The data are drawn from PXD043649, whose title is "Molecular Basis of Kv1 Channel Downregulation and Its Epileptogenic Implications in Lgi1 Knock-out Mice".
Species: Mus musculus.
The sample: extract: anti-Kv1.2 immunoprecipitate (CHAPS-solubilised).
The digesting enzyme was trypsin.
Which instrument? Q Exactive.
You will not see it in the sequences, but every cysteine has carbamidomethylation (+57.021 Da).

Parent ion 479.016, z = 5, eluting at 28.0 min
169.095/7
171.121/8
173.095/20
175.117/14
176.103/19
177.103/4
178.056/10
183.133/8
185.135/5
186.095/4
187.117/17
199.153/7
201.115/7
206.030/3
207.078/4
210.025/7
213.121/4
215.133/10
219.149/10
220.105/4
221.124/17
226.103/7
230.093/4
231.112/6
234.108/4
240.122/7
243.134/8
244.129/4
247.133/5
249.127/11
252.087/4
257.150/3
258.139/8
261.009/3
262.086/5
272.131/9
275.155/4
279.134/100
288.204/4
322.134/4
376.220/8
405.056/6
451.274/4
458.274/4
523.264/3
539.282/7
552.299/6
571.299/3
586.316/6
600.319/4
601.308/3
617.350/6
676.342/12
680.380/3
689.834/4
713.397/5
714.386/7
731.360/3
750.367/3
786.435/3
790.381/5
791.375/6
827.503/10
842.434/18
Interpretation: GDVFTCSVM[+15.9949]HEALHN[+0.9840]HYTQK
Conf.: 0.65
Lower-ranked matches: GDVFTCSVM[+15.9949]HEALHNHYTQK picked at isotope +1, 0.10
Annotated peaks for the first candidate: [(676.34, "y5"), (376.22, "y3"), (539.28, "y4"), (791.38, "y6"), (244.13, "a3"), (689.83, "y11++")]